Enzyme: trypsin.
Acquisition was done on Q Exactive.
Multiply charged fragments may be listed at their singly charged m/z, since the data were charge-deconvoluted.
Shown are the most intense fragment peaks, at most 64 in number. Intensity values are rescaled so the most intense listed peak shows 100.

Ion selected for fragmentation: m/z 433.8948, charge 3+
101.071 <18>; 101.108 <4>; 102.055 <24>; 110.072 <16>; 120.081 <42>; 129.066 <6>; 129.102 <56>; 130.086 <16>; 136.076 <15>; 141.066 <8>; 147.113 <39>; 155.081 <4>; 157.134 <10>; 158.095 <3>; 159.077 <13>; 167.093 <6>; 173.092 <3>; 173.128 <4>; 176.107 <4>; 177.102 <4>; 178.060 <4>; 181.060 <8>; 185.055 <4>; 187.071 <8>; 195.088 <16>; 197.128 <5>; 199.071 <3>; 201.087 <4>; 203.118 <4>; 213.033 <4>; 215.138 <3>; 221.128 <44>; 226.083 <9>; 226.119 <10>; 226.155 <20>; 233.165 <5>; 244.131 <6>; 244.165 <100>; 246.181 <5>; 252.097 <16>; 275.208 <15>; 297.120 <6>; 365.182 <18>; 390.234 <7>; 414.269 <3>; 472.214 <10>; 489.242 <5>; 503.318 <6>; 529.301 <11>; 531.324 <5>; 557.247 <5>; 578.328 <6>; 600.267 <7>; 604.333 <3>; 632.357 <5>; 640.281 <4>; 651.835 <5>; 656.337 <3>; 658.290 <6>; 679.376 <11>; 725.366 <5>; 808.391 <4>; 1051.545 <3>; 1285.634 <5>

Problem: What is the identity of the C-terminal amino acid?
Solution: K (lysine).

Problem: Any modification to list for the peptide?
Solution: No, there is none to report.

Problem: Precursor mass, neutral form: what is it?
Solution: 1298.663 Da, i.e. (m/z − 1.00728) × 3.

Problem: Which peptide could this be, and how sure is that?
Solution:
#1 TFGHNTIDAVPK	0.99

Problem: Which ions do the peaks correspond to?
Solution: 147.113 = y1; 244.165 = y2; 414.269 = y4; 529.301 = y5; 1051.545 = y10; 557.247 = b5; 658.290 = b6; 129.102 = y1-H2O; 130.086 = y1-NH3; 226.155 = y2-H2O; 640.281 = b6-H2O; 221.128 = a2; 101.108 = Imm-K; 110.072 = Imm-H; 120.081 = Imm-F

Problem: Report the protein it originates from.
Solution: Solute carrier family 12 member 2 (slc12a2, A0A0G2KTI4), residues 134 to 145.

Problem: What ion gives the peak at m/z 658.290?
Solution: The peak at m/z 658.290 is assigned to b6, which represents the first 6 residues (TFGHNT), charge 1+.

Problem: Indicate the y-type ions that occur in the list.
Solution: y1, y2, y4, y5 and y10.

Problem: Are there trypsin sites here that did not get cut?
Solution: Missed cleavages: none.